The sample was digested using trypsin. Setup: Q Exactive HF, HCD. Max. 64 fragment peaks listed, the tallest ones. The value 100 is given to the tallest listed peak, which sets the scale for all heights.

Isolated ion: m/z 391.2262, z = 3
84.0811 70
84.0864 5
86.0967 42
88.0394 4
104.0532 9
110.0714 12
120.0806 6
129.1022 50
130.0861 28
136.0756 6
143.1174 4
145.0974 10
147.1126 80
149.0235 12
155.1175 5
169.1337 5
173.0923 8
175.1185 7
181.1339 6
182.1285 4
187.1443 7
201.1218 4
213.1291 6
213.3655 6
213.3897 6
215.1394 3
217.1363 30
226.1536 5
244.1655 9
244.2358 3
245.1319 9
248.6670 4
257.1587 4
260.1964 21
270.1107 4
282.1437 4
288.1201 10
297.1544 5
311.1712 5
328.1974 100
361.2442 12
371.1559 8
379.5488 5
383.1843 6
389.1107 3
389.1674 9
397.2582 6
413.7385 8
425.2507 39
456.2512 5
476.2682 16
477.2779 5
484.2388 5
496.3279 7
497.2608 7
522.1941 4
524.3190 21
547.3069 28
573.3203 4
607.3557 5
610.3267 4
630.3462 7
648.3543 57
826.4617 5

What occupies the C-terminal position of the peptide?
It is lysine (K).

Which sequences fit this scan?
KGAAPVTADTIK (near certain)

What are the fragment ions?
b4+ 328.20, y1+ 147.11, imm. K-NH3 84.08, y6+ 648.35, y1-H2O+ 129.10, imm. L/I 86.10, b5+ 425.25, y5+ 547.31, y1-NH3+ 130.09, b6+ 524.32, y2+ 260.20, y4+ 476.27, y3+ 361.24, int(TAD) 288.12, int(TA-CO) 145.10, int(TADT) 389.17, int(TA) 173.09, y8-H2O++ 413.74, y6-H2O+ 630.35, int(TI-CO) 187.14, a5+ 397.26, b5++ 213.13, b3-H2O++ 120.08, b4-NH3+ 311.17, int(PVTAD) 484.24, b7-H2O+ 607.36, y8-H2O+ 826.46, int(GAAP) 297.15, imm. D 88.04, int(VT) 201.12, b3+ 257.16, int(TI) 215.14

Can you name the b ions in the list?
b3, b4, b5 and b6.

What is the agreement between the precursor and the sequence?
Using the theoretical m/z of 391.2276, one obtains an error of -3.5 ppm.

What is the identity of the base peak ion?
The ion at m/z 328.1974 is b4+, corresponding to the first 4 residues (KGAA), charge 1+.

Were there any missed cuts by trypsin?
Yes; the enzyme missed 1, after K1.